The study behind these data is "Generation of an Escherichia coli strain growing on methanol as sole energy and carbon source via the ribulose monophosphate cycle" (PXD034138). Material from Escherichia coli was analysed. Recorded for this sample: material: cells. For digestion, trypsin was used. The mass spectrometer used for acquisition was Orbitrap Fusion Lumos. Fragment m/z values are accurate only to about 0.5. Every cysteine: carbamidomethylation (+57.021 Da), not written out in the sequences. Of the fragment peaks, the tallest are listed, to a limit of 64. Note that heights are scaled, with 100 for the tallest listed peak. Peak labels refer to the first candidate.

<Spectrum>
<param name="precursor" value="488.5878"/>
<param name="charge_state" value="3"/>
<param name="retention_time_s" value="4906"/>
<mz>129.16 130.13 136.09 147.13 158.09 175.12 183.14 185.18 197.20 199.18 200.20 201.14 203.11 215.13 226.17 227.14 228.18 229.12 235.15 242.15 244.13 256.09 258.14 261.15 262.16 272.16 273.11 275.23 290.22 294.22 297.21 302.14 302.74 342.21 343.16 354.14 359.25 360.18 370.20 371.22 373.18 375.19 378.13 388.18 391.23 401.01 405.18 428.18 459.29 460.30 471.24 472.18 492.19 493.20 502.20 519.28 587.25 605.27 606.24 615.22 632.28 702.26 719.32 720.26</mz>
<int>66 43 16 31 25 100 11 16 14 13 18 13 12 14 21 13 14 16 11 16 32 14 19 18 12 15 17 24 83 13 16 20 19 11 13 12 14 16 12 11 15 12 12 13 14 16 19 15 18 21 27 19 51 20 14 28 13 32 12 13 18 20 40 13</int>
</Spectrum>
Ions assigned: 158.09 (y1-17); 175.12 (y1); 235.15 (a2); 272.16 (y2-18); 273.11 (y2-17); 290.22 (y2); 360.18 (y6(2+)); 373.18 (b6(2+) or b3-18); 388.18 (y3-17); 391.23 (b3); 405.18 (y3); 492.19 (y4); 493.20 (y4 iso1); 502.20 (b4-17); 519.28 (b4); 587.25 (y5-18); 605.27 (y5); 606.24 (y5 iso1); 632.28 (b5); 719.32 (y6); 720.26 (y6 iso1)
Best candidate: FDKQLLNLSDDR (very strong, 99%)
Modifications: none | Calculated mass: 1462.7416 Da | Precursor error: -0.0 ppm | Bond coverage: 9 of 11 | Protein: HTH-type transcriptional regulator HexR (hexR, P46118) | Protein positions: 278-289 | Taxon: Escherichia coli